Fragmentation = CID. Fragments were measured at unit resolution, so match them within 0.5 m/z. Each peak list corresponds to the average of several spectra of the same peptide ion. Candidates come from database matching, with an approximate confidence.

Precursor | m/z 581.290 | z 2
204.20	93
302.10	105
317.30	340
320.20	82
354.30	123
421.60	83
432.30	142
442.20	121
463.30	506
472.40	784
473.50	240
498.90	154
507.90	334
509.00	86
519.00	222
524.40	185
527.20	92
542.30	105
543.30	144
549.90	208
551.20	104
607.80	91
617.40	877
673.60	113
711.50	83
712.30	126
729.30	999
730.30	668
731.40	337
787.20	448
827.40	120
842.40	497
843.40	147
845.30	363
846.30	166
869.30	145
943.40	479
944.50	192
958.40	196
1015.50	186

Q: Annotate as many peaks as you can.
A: 204.20 (y(2) +GK), 317.30 (y(3) +L), 432.30 (y(4) +D), 729.30 (y(6) +C[+57.0215]H), 842.40 (y(7) +L), 421.60 (y(7)++), 943.40 (y(8) +T), 472.40 (y(8)++), 507.90 (y(9)++ +A), 320.20 (b(3) +FAT), 845.30 (b(7)), 958.40 (b(8) +L), 1015.50 (b(9) +G), 498.90 (y(9)-H2O++), 302.10 (b(3)-H2O), 827.40 (b(7)-H2O), 712.30 (b(6)-H2O or y(6)-NH3), 843.40 (y(7) 13C), 846.30 (b(7) 13C), 944.50 (y(8) 13C)

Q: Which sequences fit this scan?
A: FATLC[+57.0215]HDLGK (confidence 99%)